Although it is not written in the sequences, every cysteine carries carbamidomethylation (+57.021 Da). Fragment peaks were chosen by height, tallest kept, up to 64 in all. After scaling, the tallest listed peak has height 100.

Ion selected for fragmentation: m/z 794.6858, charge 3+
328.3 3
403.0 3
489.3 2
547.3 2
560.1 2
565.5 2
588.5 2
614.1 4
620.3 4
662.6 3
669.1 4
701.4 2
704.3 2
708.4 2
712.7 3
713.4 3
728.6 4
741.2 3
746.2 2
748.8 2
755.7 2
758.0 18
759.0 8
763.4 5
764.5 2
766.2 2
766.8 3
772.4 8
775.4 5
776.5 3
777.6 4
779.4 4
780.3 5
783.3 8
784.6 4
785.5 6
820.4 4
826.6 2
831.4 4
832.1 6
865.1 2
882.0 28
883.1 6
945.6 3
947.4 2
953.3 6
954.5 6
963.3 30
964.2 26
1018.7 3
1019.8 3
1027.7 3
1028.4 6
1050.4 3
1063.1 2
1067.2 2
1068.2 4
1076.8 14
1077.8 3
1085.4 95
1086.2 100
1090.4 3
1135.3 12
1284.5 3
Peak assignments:
- y7, 820.4
- y12^2, 758.0
- y13^2 +F, 831.4
- y14^2 +T, 882.0
- y15^2 +Y, 963.3
- y17^2 +DE, 1085.4
- y18^2 +V, 1135.3
- b3 +IVD, 328.3
- b5 +EY, 620.3
- b8 +TFC, 1028.4
- y17-H2O^2 or y17-NH3^2, 1076.8
Best match: IVDEYTFCQYQDYNTAHSK
Estimated confidence: 0.99
Modifications: only the fixed ones
Cleavages seen: 9 of 18
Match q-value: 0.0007
Precursor neutral mass: 2381.036 Da

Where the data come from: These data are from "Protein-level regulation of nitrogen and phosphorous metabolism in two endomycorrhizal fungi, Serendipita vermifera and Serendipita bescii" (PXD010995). Sample species: Serendipita vermifera MAFF 305830. For digestion, trypsin was used. Fragment m/z values are accurate only to about 0.5.